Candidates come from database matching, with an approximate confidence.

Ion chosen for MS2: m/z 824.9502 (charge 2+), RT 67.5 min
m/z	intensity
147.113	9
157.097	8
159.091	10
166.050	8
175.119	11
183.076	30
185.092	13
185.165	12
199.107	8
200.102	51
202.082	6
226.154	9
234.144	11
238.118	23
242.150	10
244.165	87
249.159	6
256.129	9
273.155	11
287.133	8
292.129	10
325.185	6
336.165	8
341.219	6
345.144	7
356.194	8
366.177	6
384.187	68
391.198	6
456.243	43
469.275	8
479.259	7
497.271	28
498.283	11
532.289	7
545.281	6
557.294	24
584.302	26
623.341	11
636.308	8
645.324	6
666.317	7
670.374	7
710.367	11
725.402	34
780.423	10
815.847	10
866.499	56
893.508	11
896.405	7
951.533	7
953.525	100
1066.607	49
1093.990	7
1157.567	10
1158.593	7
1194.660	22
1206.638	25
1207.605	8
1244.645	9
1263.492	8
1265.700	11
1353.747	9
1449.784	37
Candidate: AQPSAQISPVLTPDPK
ID confidence: high, 99%
Other contenders: none in contention
Mods: none
Monoisotopic mass: 1647.8832 Da
Precursor mass error: +1.6 ppm
Matched intensity: 73%
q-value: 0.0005
From protein: Synaptojanin-1 (Synj1, Q62910)
Species: Rattus norvegicus
Measured neutral mass: 1647.886 Da
Annotation: 953.525: y9, 244.165: y2, 384.187: b4, 866.499: y8, 200.102: b2, 1066.607: y10, 456.243: y4, 1449.784: y14, 725.402: y14++, 183.076: b2-NH3, 497.271: internal PSAQI, 584.302: internal PSAQIS, 557.294: y5, 238.118: internal PSA-H2O, 1194.660: y11, 185.092: internal PS, 623.341: internal PVLTPD, 1265.700: y12, 242.150: internal QI, 780.423: y15-H2O++, 147.113: y1, 256.129: internal PSA, 226.154: y2-H2O, 287.133: internal SAQ, 157.097: internal PS-CO, 356.194: a4, 199.107: internal TP, 670.374: y6, 366.177: b4-H2O

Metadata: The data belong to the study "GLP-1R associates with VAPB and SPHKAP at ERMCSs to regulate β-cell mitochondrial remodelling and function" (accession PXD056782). organism=Rattus norvegicus. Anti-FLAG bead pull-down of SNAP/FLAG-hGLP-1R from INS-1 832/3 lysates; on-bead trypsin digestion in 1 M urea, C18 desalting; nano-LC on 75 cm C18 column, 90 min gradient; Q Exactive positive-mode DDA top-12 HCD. The peptides result from digestion with trypsin. Fragmentation by HCD; spectra measured on Q Exactive.